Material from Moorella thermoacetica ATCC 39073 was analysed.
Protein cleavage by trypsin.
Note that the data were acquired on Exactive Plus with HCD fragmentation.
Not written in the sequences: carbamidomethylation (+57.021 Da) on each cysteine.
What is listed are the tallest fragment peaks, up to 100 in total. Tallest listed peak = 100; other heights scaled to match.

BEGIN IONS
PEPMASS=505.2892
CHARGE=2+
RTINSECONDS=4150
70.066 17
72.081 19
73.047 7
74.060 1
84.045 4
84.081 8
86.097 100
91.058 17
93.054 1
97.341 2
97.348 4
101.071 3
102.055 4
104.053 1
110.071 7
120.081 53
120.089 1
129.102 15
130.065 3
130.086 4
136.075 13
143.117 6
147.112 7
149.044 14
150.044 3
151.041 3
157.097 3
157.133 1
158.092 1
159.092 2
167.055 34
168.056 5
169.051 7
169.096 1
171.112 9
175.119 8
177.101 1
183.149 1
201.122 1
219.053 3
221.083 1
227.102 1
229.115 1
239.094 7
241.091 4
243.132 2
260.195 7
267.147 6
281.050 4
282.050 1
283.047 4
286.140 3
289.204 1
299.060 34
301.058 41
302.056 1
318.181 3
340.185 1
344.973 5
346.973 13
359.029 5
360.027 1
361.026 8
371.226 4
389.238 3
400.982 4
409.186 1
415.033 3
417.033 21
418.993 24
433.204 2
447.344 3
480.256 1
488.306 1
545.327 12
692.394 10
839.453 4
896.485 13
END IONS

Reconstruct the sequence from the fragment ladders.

A neutral mass of 1008.564 Da follows from the precursor at m/z 505.2892 with charge 2+.

Reading from the C-terminal end, the y series starts at water plus a proton (19.018):
y1 147.112: +128.094 = K
y2 260.195: +113.083 = L/I
y3 389.238: +129.043 = E
y4 488.306: +99.068 = V
y5 545.327: +57.021 = G
y6 692.394: +147.067 = F
y8 896.485: +204.091 = maybe F + G; order not shown
Beyond the last y ion, up to the whole peptide (MH+): 113.09 = L/I

b series, read from the N-terminus, starting from a proton (1.007):
b2 171.112: +170.105 = maybe A + V, or G + L/I; order not shown
b3 318.181: +147.069 = F

b 171.112 plus y 896.485 differs from the neutral mass plus two protons by 57.02 = G

The peptide comes out as IGFFGVELK, calculated mass 1008.564 Da. The mass differences alone cannot distinguish L from I.

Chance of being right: 0.99
Ions assigned: 72.081 immonium V, 84.045 immonium E-H2O, 84.081 immonium K-NH3, 86.097 immonium L/I, 102.055 immonium E, 120.081 immonium F, 129.102 y1-H2O, 130.086 y1-NH3, 143.117 a2, 147.112 y1, 171.112 b2, 260.195 y2, 286.140 int GVE, 318.181 b3, 371.226 y3-H2O, 389.238 y3, 409.186 int GFFG, 433.204 int FGVE, 488.306 y4, 545.327 y5, 692.394 y6, 896.485 y8